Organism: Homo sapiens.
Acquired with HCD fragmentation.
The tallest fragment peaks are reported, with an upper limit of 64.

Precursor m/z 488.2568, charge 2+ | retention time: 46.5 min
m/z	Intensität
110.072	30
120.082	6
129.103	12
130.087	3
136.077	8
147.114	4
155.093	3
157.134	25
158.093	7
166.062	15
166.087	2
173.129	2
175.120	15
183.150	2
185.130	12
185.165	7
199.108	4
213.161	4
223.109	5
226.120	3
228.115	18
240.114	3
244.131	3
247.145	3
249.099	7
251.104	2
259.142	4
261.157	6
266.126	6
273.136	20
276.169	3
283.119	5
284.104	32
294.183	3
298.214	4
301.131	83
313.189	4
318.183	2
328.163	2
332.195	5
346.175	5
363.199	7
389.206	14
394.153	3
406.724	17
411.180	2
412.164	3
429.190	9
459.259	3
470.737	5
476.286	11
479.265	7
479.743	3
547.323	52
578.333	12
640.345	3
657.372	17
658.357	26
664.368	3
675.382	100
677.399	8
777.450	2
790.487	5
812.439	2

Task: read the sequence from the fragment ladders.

The precursor, m/z 488.2568 with charge state 2+, has neutral mass 974.499 Da.

We read the y series from the C-terminus, starting from water plus a proton (19.018):
y1 175.120: +156.102 = R
y2 276.169: +101.049 = T
y3 363.199: +87.030 = S
y4 476.286: +113.087 = L/I
y5 547.323: +71.037 = A
y6 675.382: +128.059 = Q
y7 812.439: +137.057 = H
Last y -> MH+ (whole peptide): 163.07 = Y

b-ion ladder, read starting at the N-terminus, from a single proton (1.007):
b2 301.131: +300.124 = a gap that may be H + Y, or N + W (this step gives no order)
b3 429.190: +128.059 = Q

The peptide assignment is YHQALSTR, for which the calculated mass is 974.493 Da. The ladders do not distinguish L from I.

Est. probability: 0.99
Peaks accounted for:
110.072: imm H
136.077: imm Y
157.134: int AL-CO
158.093: y1-NH3
175.120: y1
185.130: int AL
259.142: y2-NH3
266.126: int HQ
273.136: a2
276.169: y2
283.119: b2-H2O
301.131: b2
313.189: int QAL
346.175: y3-NH3
363.199: y3
406.724: y7²⁺
411.180: b3-H2O
412.164: b3-NH3
429.190: b3
459.259: y4-NH3
476.286: y4
479.743: precursor-NH3²⁺
547.323: y5
657.372: y6-H2O
658.357: y6-NH3
675.382: y6
812.439: y7